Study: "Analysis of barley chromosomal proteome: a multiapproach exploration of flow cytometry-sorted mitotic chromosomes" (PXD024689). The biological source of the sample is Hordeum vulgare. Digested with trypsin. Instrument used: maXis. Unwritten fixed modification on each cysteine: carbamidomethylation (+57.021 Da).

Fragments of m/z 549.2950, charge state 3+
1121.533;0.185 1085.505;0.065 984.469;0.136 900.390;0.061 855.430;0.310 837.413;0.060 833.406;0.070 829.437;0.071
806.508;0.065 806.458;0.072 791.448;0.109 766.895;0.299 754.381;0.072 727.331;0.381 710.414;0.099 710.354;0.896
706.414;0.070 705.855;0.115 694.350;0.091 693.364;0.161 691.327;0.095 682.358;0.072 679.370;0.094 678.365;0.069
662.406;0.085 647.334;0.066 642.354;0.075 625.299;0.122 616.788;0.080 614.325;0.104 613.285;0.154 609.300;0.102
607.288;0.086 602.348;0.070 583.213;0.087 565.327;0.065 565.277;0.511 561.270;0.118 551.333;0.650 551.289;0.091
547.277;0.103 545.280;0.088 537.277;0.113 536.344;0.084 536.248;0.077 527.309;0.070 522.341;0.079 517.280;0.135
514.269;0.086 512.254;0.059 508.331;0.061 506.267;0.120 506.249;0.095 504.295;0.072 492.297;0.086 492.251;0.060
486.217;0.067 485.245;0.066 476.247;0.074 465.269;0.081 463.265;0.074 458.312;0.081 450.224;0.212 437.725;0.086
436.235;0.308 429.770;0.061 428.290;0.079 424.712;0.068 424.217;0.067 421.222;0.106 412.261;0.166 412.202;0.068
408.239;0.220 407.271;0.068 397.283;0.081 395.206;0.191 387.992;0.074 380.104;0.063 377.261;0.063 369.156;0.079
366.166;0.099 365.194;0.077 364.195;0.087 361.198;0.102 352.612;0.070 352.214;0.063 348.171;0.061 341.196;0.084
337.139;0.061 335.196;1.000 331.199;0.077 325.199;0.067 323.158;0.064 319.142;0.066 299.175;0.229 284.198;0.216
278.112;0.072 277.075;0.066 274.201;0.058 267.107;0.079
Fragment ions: {"y3": 335.196, "y4": 450.224, "y5": 613.285, "y6": 727.331, "y7": 855.430, "y8": 984.469, "y9": 1121.533, "y9 2+": 561.270, "y10 2+": 625.299, "y12 2+": 710.354, "y13 2+": 766.895, "b3": 284.198, "b4": 397.283, "b6": 662.406, "b7": 791.448, "y7-H2O": 837.413, "y10-NH3 2+": 616.788, "b11-H2O 2+": 647.334, "GLQ internal": 299.175, "HEK internal": 395.206, "LGLQ internal": 412.261, "GLQH internal": 436.235}
Candidates:
1. ILGLQHEKNYDSTK (confidence 0.99)
Elemental formula: C72H116N20O24
Backbone bonds with an ion: 11 of 13
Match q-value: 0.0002
Observed mass: 1644.863 Da
Stretches of unproven order: S12-K14